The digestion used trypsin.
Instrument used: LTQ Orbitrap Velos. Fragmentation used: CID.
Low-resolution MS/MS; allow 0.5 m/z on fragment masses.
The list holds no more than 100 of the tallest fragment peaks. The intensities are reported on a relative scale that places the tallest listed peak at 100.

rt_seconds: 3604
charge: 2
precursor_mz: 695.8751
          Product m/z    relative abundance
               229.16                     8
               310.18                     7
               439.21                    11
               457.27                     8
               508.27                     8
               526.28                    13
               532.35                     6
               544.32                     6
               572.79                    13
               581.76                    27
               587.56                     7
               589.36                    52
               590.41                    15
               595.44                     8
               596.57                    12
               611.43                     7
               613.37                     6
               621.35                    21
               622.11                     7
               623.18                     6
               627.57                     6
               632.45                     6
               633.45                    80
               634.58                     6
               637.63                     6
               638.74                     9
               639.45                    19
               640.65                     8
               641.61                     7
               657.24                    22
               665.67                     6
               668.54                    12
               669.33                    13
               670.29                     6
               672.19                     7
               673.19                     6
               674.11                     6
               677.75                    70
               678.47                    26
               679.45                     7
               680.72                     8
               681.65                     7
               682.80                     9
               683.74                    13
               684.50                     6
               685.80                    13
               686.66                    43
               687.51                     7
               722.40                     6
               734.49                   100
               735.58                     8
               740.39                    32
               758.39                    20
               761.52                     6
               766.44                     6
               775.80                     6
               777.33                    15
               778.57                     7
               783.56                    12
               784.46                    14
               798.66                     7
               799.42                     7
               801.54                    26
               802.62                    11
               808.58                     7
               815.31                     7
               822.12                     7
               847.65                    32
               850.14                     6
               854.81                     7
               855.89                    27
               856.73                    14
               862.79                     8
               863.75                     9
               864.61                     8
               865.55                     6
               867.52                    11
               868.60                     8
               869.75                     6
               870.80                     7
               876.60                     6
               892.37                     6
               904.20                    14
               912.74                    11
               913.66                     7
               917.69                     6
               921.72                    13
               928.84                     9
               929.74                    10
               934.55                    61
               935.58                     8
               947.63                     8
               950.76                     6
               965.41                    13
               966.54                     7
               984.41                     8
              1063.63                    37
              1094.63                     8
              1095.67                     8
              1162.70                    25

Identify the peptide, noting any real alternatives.
EVVESLTPFLEK, 0.99

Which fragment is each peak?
{"b2+": 229.16, "b3-H2O+": 310.18, "b4-H2O+": 439.21, "b4+": 457.27, "b5-H2O+": 526.28, "y9++": 532.35, "b5+": 544.32, "y5+": 633.45, "y5+ isotope": 634.58, "b6-H2O+": 639.45, "b6-H2O+ isotope": 640.65, "prec-H2O++": 686.66, "y6+": 734.49, "y6+ isotope": 735.58, "b7-H2O+": 740.39, "b7+": 758.39, "y7+": 847.65, "y8+": 934.55, "y8+ isotope": 935.58, "y9+": 1063.63, "y10+": 1162.70}

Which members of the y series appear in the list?
y5, y6, y7, y8, y9 and y10.

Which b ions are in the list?
b2, b4, b5 and b7.